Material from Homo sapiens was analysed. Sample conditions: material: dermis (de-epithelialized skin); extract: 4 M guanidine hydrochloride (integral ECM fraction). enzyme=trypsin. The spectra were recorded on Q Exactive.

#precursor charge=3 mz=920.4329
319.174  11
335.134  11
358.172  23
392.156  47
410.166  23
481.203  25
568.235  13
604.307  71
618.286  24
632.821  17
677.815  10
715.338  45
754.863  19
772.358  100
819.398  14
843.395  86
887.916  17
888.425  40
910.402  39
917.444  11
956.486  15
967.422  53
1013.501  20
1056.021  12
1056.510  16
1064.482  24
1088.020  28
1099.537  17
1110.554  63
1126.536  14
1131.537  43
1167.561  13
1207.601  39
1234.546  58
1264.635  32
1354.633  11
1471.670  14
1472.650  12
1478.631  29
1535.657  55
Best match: QGPSGASGERGPP[Oxidation]GP[Oxidation]MGPPGLAGPP[Oxidation]GESGR
Reliability: 0.30
Alternative assignments: QGPSGASGERGPP[Oxidation]GPM[Oxidation]GPPGLAGPP[Oxidation]GESGR (prob. 0.10)
Observed mass: 2758.277 Da
Fragment annotation (top candidate): y(8) = 772.358, y(9) = 843.395, y(13)^2 = 604.307, y(12) = 1110.554, b(14)-NH3 = 1234.546, b(17)-NH3 = 1535.657, b(11)-NH3 = 967.422, y(7) = 715.338, y(24)^2 = 1131.537, y(19)^2 = 888.425, y(13) = 1207.601, b(10)-NH3 = 910.402, y(14) = 1264.635, b(16)-NH3 = 1478.631, y(23)^2 = 1088.020, b(6)-NH3 = 481.203, y(6) = 618.286, b(12)-NH3 = 1064.482, y(7)^2 = 358.172, b(5)-NH3 = 410.166, y(11) = 1013.501, y(16)^2 = 754.863, y(14)^2 = 632.821, y(10) = 956.486, b(7)-NH3 = 568.235, y(3) = 319.174